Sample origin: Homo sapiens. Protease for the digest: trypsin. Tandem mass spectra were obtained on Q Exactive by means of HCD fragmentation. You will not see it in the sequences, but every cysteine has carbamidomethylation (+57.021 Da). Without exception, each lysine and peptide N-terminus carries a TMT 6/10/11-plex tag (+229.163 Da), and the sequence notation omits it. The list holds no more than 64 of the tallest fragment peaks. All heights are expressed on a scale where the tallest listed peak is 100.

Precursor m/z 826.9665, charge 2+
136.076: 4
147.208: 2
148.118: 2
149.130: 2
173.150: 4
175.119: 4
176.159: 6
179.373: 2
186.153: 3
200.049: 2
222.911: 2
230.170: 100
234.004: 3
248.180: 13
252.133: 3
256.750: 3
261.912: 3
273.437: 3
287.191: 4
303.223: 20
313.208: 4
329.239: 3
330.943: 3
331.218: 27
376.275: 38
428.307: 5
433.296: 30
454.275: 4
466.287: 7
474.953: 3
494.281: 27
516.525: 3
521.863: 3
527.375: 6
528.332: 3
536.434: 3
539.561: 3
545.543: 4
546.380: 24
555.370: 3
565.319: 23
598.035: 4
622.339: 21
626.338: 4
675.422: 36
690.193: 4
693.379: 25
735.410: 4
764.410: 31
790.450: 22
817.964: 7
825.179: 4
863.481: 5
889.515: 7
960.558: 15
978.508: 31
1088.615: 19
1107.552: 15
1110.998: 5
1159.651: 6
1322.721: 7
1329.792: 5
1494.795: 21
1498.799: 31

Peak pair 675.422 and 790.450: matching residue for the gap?
Spacing 115.028 -> aspartate (D), residue mass 115.027.

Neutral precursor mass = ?
1651.918 Da, from (m/z − 1.00728) × 2.

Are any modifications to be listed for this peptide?
None to report.

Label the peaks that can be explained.
y1+ = 376.275 | y2+ = 433.296 | y3+ = 546.380 | y4+ = 675.422 | y5+ = 790.450 | y6+ = 889.515 | y7+ = 960.558 | y9+ = 1088.615 | y10+ = 1159.651 | y11+ = 1322.721 | b1+ = 331.218 | b2+ = 494.281 | b3+ = 565.319 | b4+ = 622.339 | b5+ = 693.379 | b6+ = 764.410 | b7+ = 863.481 | b8+ = 978.508 | b9+ = 1107.552 | a1+ = 303.223 | a2+ = 466.287 | precursor-H2O++ = 817.964 | immonium Y = 136.076 | whole tag = 230.170

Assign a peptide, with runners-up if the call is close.
TYAGAAVDELGK
Confidence: 0.99